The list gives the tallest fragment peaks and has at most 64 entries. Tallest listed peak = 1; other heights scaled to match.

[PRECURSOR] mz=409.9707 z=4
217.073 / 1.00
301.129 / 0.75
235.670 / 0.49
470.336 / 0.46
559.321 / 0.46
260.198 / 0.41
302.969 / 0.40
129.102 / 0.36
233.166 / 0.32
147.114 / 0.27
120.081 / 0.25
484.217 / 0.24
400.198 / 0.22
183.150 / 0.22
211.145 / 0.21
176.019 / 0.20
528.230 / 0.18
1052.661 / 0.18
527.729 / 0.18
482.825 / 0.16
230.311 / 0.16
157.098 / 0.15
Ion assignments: y1-H2O+ 129.102; y1+ 147.114; int. LP-CO 183.150; int. LP 211.145; y4++ 235.670; y2+ 260.198; b2+ 301.129; b3+ 400.198; y4+ 470.336; b8++ 484.217; b9++ 527.729; b9++ M+1 528.230
ID: YHVMANHNSLPILK, 0.99
Modifications: none
Mass error: -1.1 ppm
Share of listed intensity explained: 55%
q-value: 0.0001
Taxon: Homo sapiens
Order not fixed by the main ion series: Y1-H2, M4-N8, P11-I12

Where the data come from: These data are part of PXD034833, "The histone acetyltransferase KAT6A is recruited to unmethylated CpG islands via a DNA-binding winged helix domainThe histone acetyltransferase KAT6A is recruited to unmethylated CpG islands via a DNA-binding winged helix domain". Source organism: Homo sapiens. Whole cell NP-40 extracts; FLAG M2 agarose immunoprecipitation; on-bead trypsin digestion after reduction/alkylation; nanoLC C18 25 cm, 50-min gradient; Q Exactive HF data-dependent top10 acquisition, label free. Sample conditions: strain: HEK293; material: cells; extract: FLAG immunoprecipitation. Digest: trypsin. Instrument: Q Exactive HF (fragmentation by HCD).